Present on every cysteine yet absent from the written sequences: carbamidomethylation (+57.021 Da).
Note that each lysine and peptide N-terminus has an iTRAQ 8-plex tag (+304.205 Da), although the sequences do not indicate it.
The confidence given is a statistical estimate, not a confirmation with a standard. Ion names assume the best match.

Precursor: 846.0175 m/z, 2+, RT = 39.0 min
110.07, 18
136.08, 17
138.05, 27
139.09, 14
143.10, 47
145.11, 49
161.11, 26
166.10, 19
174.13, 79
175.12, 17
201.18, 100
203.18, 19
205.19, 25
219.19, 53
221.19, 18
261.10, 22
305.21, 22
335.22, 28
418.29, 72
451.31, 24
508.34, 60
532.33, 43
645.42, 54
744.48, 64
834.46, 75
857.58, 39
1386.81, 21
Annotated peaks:
mz,ion
451.31,y1 +K
508.34,y2 +G
834.46,y5 +PND
418.29,b1 +L
532.33,b3 +GG
645.42,b4 +I
744.48,b5 +V
857.58,b6 +L
305.21,tag ion
Match: LGGIVLPNDGK - 0.99
PTMs: only the fixed ones
Elemental formula: C62[13C]14H131N19[15N]2O21
Theoretical neutral mass: 1690.0239 Da
Error: -2.0 ppm
Explained intensity: 43%
Bond coverage: 7 of 10
Protein: Integrin beta (ITGB1, A0A344UYH3)
Residues: 274-284
Species: Ctenopharyngodon idella
Observed mass: 1690.020 Da

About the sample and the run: The digesting enzyme was trypsin. Acquisition was done on Q Exactive.